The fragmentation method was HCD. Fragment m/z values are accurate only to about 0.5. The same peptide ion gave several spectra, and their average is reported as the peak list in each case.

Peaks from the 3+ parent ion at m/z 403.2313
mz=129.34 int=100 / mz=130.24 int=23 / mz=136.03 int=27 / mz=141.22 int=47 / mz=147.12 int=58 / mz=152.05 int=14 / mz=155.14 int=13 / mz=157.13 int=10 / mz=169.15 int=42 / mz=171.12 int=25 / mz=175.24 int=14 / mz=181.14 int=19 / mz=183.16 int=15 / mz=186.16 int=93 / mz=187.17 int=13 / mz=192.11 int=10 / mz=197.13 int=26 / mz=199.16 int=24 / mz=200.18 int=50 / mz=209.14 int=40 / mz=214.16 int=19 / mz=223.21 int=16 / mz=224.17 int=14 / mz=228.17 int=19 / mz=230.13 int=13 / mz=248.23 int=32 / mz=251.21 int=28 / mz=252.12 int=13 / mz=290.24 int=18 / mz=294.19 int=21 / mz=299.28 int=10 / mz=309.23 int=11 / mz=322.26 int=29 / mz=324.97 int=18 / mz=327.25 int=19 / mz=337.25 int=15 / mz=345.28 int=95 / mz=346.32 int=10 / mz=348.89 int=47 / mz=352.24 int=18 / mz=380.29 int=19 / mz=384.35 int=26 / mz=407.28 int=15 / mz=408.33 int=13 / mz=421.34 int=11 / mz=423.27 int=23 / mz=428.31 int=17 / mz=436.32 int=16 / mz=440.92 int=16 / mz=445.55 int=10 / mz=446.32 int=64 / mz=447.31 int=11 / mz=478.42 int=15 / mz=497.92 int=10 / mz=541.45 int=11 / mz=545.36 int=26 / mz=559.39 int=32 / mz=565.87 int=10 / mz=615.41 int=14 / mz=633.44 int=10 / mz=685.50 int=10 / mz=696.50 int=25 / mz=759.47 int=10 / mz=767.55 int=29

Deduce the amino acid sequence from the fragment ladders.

The neutral mass is 1206.672 Da for the 3+ precursor at m/z 403.2313.

Start at 19.018 (water plus a proton) and follow the y series from the C-terminus:
y1 147.12: +128.10 = K/Q
y2 248.23: +101.11 = T
y3 345.28: +97.05 = P
y4 446.32: +101.04 = T
y5 559.39: +113.07 = L/I
y6 696.50: +137.11 = H
y7 767.55: +71.05 = A
Remainder from the last y ion to MH+: 440.13 = an open gap

Putting the steps together: (440.13 Da)AHLTPT(K/Q). This is not a full sequence. L is written for L/I.

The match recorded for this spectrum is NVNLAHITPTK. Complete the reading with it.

- NVNL: calculated 440.238, observed 440.13
The peptide's calculated mass is 1206.672 Da.

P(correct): 99%
Assignments:
ion	m/z
y1 +K	147.12
y2 +T	248.23
y3 +P	345.28
y4 +T	446.32
y5 +I	559.39
y6 +H	696.50
y6²⁺	348.89
y7 +A	767.55
y7²⁺	384.35
y8²⁺ +L	440.92
y9²⁺ +N	497.92
b2 +NV	214.16
y3-H2O	327.25
y4-H2O	428.31
b2-NH3	197.13
a2	186.16
b4-H2O or b8-H2O²⁺	423.27
y4 iso1	447.31